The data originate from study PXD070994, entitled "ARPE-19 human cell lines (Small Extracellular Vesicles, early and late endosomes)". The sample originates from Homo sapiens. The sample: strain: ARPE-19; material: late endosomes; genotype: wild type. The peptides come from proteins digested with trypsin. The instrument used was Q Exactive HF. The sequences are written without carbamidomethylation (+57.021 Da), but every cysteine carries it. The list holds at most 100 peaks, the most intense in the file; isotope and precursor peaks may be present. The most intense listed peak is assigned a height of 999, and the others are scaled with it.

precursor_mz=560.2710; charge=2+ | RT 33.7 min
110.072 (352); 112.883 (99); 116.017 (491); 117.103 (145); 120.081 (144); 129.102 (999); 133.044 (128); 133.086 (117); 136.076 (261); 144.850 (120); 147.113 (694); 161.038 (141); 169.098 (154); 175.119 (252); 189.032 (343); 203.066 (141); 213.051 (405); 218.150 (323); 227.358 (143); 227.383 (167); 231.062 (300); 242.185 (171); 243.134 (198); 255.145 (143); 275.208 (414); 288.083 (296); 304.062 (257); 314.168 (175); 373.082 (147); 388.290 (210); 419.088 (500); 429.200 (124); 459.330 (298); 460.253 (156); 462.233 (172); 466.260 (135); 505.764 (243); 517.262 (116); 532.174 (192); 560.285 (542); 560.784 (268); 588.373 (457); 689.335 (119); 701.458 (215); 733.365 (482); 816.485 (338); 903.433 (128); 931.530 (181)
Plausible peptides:
1. [Formyl]-CDDLEALKK - probable, 90%
Modifications: formylation on the N-terminus | Intensity explained: 43% | Cleavages seen: 8 of 8 | From protein: Integrin beta-1 (ITGB1, P05556) | Location: 64-72 | Protein's organism: Homo sapiens | Measured neutral mass: 1118.527 Da | Stretches of unproven order: none
Ion assignments:
| m/z | ion |
|---|---|
| 129.102 | y1-H2O |
| 133.044 | immonium C(cam) |
| 147.113 | y1 |
| 161.038 | a1 |
| 189.032 | b1 |
| 275.208 | y2 |
| 304.062 | b2 |
| 388.290 | y3 |
| 419.088 | b3 |
| 429.200 | internal DLEA |
| 459.330 | y4 |
| 466.260 | y8^2 |
| 532.174 | b4 |
| 588.373 | y5 |
| 701.458 | y6 |
| 816.485 | y7 |